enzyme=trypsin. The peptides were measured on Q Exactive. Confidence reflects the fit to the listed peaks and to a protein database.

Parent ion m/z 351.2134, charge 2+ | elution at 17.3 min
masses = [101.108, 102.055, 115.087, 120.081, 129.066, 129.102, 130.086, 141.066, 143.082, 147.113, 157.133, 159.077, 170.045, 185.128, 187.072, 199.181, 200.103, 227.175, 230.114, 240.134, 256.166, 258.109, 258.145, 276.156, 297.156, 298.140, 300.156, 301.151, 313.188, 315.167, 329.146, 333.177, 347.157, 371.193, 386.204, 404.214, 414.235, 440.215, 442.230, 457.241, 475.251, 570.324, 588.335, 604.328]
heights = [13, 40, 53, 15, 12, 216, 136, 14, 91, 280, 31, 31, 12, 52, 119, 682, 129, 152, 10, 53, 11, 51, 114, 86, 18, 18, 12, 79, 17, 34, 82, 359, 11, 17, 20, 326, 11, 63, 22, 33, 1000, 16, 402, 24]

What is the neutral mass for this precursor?
Multiplying (m/z − 1.00728) by 2 gives a neutral mass of 700.412 Da.

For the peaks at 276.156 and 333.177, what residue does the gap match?
A difference of 57.021 is observed; it matches glycine (G), residue mass 57.021.

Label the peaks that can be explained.
y1 +K = 147.11, y2 +E = 276.16, y3 +G = 333.18, y4 +A = 404.21, y5 +A = 475.25, y6 +L = 588.34, b2 +LL = 227.18, y1-H2O = 129.10, y1-NH3 = 130.09, y2-H2O = 258.15, y3-H2O = 315.17, y4-H2O = 386.20, y5-H2O = 457.24, y6-H2O = 570.32, a2 = 199.18, internal AA-CO = 115.09, internal AG = 129.07, internal AA = 143.08, internal LA-CO = 157.13, internal GE-CO = 159.08, internal LA = 185.13, internal GE = 187.07, internal AAG = 200.10, internal LAA = 256.17, internal AGE = 258.11, internal LAAG = 313.19, internal AAGE = 329.15, K immonium = 101.11, E immonium = 102.06

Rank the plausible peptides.
LLAAGEK, probability 0.99